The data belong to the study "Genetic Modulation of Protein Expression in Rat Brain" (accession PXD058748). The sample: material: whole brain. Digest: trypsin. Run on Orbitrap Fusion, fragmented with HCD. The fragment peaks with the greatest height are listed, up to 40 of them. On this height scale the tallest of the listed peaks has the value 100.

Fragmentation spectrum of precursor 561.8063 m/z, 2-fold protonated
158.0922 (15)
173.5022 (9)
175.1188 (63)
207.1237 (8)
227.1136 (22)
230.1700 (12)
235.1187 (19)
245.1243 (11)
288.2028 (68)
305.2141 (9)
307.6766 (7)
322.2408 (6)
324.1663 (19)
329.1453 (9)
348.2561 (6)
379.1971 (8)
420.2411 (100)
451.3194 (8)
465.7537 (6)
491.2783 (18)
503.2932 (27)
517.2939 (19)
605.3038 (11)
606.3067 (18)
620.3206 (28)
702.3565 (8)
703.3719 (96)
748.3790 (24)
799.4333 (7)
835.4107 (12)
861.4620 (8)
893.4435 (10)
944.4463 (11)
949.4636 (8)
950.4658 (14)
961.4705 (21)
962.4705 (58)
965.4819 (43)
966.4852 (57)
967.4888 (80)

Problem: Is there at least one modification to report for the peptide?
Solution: Yes - a TMTpro tag on the N-terminus.

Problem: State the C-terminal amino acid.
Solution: R, that is, arginine.

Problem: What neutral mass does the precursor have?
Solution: Computed: 1121.598 Da. Method: (m/z − 1.00728) × 2.

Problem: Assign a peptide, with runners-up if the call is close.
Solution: (tmtpro)-DAEQLSR, probability 99%

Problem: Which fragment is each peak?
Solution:
- y1-NH3, 158.0922
- y1, 175.1188
- y2-NH3, 245.1243
- tag ion, 305.2141
- internal AEQ, 329.1453
- b1, 420.2411
- b2, 491.2783
- y4, 503.2932
- b3, 620.3206
- y6, 703.3719
- b4, 748.3790
- b5, 861.4620

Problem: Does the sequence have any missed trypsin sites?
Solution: Zero.

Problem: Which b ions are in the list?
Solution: b1, b2, b3, b4 and b5.